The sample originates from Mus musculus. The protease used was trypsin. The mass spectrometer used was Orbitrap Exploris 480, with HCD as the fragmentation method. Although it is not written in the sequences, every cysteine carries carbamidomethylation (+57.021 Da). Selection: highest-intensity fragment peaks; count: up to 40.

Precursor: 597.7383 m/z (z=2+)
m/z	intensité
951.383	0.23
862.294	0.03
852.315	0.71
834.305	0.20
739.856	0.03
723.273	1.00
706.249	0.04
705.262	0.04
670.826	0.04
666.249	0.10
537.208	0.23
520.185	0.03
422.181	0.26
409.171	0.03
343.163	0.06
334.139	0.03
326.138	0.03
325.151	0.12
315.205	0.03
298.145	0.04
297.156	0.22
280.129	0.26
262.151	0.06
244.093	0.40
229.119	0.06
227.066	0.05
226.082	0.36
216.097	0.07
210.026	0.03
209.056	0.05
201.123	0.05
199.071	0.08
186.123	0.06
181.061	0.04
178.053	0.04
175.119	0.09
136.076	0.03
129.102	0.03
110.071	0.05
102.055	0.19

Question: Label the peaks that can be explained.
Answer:
a1: 102.055
y1: 175.119
internal VE-CO: 201.123
a2: 216.097
b2-H2O: 226.082
b2-NH3: 227.066
internal VE: 229.119
b2: 244.093
y2: 262.151
b3-H2O: 325.151
b3-NH3: 326.138
b3: 343.163
y3: 422.181
y4-NH3: 520.185
y4: 537.208
y5: 666.249
y6-H2O: 705.262
y6-NH3: 706.249
y6: 723.273
y7-H2O: 834.305
y7: 852.315
y8: 951.383

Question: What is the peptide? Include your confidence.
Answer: ENVEGEDCSR, very high, 99%